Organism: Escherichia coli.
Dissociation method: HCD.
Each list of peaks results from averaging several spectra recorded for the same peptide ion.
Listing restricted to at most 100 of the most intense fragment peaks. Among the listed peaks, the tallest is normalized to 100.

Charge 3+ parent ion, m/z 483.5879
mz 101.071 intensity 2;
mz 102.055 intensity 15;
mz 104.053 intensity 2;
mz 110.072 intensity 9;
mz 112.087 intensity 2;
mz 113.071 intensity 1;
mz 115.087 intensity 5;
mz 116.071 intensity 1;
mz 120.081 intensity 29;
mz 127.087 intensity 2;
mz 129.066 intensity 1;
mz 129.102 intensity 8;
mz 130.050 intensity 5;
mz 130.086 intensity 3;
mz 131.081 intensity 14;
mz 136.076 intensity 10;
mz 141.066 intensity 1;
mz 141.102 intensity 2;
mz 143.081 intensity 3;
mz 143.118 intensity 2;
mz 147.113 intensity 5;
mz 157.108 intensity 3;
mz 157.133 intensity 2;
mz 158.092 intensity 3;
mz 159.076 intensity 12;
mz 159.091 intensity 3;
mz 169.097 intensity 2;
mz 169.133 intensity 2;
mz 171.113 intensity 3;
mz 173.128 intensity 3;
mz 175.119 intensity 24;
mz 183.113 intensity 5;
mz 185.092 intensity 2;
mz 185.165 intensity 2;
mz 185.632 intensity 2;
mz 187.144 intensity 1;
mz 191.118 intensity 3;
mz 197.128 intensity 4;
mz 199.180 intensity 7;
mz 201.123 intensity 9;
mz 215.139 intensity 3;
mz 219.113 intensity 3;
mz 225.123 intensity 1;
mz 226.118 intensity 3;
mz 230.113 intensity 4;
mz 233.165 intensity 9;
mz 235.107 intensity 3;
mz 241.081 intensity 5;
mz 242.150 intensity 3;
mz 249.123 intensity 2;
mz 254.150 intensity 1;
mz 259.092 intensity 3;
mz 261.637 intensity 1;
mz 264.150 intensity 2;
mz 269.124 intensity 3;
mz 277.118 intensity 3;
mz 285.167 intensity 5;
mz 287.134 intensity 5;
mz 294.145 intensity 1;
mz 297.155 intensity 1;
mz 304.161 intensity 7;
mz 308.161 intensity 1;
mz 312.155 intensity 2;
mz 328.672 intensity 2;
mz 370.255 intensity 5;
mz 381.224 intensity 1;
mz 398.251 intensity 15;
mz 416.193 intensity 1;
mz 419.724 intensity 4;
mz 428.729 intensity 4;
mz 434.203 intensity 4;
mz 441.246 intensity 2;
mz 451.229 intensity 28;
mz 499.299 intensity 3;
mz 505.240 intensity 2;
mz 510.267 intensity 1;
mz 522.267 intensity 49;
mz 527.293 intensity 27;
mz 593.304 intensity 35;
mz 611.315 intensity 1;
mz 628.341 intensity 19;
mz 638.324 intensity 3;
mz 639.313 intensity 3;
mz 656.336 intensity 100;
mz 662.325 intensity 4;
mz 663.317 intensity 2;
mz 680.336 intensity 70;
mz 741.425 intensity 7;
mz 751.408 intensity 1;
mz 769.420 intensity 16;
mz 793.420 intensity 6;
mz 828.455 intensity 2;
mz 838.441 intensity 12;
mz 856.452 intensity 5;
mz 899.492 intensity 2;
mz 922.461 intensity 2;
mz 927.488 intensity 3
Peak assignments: 175.12: y1+ +R | 304.16: y2+ +E | 451.23: y3+ +F | 226.12: y3++ | 522.27: y4+ +A | 261.64: y4++ | 593.30: y5+ +A | 297.16: y5++ | 680.34: y6+ +S | 793.42: y7+ +I | 922.46: y8+ +E | 285.17: b2+ +RQ | 398.25: b3+ +I | 527.29: b4+ +E | 264.15: b4++ | 656.34: b5+ +E | 328.67: b5++ | 769.42: b6+ +I | 856.45: b7+ +S | 428.73: b7++ | 927.49: b8+ +A | 157.11: y1-H2O+ | 158.09: y1-NH3+ | 287.13: y2-NH3+ | 434.20: y3-NH3+ | 505.24: y4-NH3+ | 662.33: y6-H2O+ | 381.22: b3-NH3+ | 191.12: b3-NH3++ | 510.27: b4-NH3+ | 638.32: b5-H2O+ | 639.31: b5-NH3+ | 751.41: b6-H2O+ | 838.44: b7-H2O+ | 419.72: b7-H2O++ | 370.26: a3+ | 499.30: a4+ | 628.34: a5+ | 741.43: a6+ | 828.46: a7+ | 899.49: a8+ | 115.09: int(AA-CO) | 131.08: int(SA-CO) | 141.07: int(SA-H2O) | 143.08: int(AA) | 159.08: int(SA) | 173.13: int(IS-CO) | 183.11: int(IS-H2O) | 201.12: int(IS) | 219.11: int(AF) | 230.11: int(SAA) | 241.08: int(EE-H2O) | 242.15: int(QI) | 249.12: int(FE-CO) | 259.09: int(EE) | 277.12: int(FE) | 101.07: Imm-Q | 102.06: Imm-E | 112.09: Imm-R-NH3 | 120.08: Imm-F | 663.32: y6-H2O+ isotope
Match: RQIEEISAAFER
Chance of being right: 0.99
Formula: C62H101N19O21
Theoretical neutral mass: 1447.7419 Da
Bond coverage: 10 of 11
Organism: Escherichia coli
Residues whose order the peaks leave open: R1-Q2